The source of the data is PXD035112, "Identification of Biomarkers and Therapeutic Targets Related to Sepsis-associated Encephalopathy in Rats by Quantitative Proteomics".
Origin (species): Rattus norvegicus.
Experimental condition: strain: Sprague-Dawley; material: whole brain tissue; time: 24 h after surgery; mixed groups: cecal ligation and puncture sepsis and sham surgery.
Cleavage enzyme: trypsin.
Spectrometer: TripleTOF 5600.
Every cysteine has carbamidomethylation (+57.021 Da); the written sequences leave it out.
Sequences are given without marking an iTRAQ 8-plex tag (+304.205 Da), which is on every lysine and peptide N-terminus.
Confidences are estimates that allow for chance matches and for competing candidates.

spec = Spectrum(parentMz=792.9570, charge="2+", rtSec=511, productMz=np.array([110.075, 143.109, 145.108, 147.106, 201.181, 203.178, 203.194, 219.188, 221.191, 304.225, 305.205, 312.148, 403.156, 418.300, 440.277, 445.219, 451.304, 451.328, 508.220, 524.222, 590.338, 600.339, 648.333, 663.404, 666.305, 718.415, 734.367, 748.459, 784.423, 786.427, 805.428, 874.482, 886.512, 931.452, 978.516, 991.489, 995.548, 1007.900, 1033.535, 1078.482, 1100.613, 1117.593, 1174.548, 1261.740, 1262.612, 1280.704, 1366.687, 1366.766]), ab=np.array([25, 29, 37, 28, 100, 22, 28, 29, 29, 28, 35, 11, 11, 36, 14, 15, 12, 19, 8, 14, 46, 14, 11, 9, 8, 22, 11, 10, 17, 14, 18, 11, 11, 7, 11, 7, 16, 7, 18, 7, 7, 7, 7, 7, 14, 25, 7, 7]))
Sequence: LGDQSVETK
Confidence in the match: confident
Mods: only the fixed ones | Monoisotopic mass: 1583.8980 Da | Error: +0.9 ppm | Backbone bonds with an ion: 5 of 8 | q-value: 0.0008 | Protein: m-AAA protease-interacting protein 1, mitochondrial (Maip1, Q6AY04) | Residues: 250-258 | Neutral mass: 1583.899 Da | Order not fixed by the main ion series: G2-D3, V6-E7, T8-K9
Assignments:
- y6, 995.55
- b1, 418.30
- b3, 590.34
- b4, 718.42
- b5, 805.43
- b7, 1033.54
- y3-18, 663.40
- y6-17, 978.52
- precursor-17(2+), 784.42